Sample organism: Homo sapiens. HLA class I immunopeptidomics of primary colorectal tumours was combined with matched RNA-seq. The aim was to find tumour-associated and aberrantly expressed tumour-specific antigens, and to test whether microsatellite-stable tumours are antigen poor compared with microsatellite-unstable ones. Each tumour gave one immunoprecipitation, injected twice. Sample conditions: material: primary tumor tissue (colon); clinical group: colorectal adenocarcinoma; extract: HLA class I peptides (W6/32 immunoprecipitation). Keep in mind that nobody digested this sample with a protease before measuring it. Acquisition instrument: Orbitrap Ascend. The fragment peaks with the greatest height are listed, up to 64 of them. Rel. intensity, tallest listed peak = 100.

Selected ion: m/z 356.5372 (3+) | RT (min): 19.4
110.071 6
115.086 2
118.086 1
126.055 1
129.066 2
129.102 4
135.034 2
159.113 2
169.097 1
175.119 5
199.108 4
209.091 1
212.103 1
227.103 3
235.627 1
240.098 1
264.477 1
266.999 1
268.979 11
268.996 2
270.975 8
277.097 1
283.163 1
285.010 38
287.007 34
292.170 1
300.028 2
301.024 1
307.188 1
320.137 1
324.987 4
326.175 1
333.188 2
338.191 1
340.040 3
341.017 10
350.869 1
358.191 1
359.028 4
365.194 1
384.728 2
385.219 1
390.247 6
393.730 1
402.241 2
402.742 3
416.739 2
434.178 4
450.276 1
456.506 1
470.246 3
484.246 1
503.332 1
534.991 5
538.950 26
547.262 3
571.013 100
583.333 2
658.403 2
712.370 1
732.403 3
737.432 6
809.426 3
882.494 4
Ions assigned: 110.071 H immonium; 175.119 y1; 470.246 y4; 333.188 y3; 583.333 y5; 235.627 y4^2; 283.163 y5-H2O^2; 292.170 y5^2
Candidate peptides:
#1 KPSATIHASR (probable, 90%)
PTMs: none; Formula: C45H78N16O14; Theoretical neutral mass: 1066.5883 Da; Intensity explained: 6%; Bonds covered: 4 of 9; Measured neutral mass: 1066.590 Da; Order not fixed by the main ion series: K1-T5, A8-S9